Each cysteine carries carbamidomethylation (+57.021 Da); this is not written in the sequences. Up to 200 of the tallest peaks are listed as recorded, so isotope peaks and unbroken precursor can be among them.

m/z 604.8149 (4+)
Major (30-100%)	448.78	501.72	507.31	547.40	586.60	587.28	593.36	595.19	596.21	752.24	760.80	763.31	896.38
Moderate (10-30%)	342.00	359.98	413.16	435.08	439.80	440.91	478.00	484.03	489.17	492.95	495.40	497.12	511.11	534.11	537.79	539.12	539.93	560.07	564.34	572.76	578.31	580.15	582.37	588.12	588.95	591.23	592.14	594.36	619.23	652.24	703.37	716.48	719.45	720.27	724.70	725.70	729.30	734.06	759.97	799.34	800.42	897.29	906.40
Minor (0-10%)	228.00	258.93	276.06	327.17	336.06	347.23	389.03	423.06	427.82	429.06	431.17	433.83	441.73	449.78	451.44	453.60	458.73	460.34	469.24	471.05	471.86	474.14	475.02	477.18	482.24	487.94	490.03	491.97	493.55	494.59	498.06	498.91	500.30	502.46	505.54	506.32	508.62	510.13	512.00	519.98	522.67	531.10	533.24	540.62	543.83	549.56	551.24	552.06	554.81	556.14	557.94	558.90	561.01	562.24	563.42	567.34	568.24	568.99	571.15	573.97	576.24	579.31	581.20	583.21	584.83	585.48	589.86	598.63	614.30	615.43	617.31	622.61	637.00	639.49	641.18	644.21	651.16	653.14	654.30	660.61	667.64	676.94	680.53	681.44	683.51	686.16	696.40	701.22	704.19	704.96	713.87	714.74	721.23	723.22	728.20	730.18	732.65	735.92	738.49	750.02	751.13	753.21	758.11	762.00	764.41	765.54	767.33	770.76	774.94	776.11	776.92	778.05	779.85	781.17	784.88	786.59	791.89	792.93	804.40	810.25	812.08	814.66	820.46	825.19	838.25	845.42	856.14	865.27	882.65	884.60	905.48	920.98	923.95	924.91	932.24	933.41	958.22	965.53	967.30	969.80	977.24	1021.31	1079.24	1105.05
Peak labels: 551.24 [y4], 799.34 [y6], 896.38 [y7], 448.78 [y7^2+], 703.37 [y12^2+], 593.36 [y16^3+], 760.80 [b15^2+], 725.70 [b14^2+ or y20^3+]
Peptide candidates:
1. KLR[Deamidated]PGSGGEKPPDEAPFTYQLK, probability 15%
2. KLRPGSGGEKPPDEAPFTYQLK picked at isotope +1, probability 15%

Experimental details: The enzyme used for digestion was trypsin. Fragmentation type: CID. Fragments were measured at unit resolution, so match them within 0.5 m/z.